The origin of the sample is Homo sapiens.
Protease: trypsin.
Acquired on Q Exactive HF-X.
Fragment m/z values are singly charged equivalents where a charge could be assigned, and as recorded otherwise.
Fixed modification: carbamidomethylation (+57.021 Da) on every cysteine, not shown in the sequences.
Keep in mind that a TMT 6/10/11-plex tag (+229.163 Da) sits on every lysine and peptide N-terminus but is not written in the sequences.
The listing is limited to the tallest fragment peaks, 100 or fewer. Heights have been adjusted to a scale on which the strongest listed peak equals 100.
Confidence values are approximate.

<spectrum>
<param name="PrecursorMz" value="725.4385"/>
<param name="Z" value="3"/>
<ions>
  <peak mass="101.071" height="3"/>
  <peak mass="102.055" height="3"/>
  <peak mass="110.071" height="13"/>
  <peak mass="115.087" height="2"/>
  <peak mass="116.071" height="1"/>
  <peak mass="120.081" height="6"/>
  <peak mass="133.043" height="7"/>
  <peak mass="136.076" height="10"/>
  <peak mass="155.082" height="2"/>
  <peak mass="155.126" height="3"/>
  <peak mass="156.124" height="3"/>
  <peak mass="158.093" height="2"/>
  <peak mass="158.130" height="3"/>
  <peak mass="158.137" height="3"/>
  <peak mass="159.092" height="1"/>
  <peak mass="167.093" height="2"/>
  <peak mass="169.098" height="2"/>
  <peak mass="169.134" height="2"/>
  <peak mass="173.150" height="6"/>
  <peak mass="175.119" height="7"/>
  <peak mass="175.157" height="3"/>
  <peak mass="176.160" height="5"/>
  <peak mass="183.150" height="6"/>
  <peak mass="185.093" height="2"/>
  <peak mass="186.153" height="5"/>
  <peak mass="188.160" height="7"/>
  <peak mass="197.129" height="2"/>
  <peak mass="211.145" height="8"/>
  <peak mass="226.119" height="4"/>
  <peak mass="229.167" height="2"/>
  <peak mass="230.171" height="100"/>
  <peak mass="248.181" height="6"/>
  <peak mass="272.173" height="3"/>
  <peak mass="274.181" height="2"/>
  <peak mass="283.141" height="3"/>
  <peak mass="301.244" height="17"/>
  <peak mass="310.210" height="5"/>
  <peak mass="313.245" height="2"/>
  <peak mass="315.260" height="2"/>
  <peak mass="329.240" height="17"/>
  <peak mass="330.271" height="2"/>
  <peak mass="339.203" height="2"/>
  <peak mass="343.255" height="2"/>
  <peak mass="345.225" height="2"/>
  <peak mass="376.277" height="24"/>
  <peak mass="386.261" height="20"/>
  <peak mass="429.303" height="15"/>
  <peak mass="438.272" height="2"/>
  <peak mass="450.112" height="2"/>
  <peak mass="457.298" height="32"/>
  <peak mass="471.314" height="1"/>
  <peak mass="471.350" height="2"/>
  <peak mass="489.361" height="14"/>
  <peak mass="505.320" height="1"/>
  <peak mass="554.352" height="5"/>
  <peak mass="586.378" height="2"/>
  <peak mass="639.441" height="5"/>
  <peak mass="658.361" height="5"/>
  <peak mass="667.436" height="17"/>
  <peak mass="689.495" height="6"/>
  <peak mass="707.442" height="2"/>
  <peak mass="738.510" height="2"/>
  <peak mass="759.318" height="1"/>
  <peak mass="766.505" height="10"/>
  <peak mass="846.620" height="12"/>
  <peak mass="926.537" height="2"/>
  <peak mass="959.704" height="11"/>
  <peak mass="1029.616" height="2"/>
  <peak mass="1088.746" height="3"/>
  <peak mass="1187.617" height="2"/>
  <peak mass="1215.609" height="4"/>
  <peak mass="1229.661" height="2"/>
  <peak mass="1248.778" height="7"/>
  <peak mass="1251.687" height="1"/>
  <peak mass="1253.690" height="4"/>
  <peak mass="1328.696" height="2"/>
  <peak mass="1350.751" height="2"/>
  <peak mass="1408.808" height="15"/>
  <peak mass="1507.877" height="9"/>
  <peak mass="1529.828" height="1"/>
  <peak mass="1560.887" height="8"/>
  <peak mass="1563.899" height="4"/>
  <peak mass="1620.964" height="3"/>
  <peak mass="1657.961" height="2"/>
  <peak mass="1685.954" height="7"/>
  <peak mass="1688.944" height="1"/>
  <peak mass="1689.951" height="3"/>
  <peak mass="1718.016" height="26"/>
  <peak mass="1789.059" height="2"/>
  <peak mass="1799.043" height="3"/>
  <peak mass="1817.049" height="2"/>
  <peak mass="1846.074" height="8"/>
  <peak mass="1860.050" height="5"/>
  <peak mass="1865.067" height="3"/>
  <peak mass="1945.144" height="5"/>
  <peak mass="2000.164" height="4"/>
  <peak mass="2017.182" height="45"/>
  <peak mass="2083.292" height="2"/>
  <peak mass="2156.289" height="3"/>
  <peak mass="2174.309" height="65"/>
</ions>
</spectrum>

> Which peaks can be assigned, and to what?
imm E (102.055) | imm C(cam) (133.043) | int(GAP) (226.119) | tag ion (230.171) | a1 (301.244) | b1 (329.240) | int(GAPL) (339.203) | y1 (376.277) | b2 (386.261) | a3 (429.303) | int(CCE) (450.112) | b3 (457.298) | y2-H2O (471.350) | y2 (489.361) | b4 (554.352) | a5 (639.441) | b5 (667.436) | a6 (738.510) | int(PLVCCE) (759.318) | b6 (766.505) | y3 (846.620) | b7 (926.537) | y4 (959.704) | y5 (1088.746) | a9 (1187.617) | b9 (1215.609) | y6 (1248.778) | b10 (1328.696) | y7 (1408.808) | y8 (1507.877) | y9 (1620.964) | a11 (1657.961) | b11 (1685.954) | y10 (1718.016) | y11 (1789.059) | b12 (1799.043) | y12 (1846.074) | p (2174.309)

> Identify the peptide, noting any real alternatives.
VGAPLVCCEIKLK
Confidence: 99%
Alternatives: none in contention

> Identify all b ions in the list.
b1, b2, b3, b4, b5, b6, b7, b9, b10, b11 and b12.

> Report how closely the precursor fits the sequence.
Error +0.1 ppm vs. calculated m/z 725.4385.

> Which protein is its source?
Fatty acid CoA ligase Acsl3 (ACSL3, O95573), residues 497 to 509.

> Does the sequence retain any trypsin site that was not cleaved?
Count: 1. Location: after K11.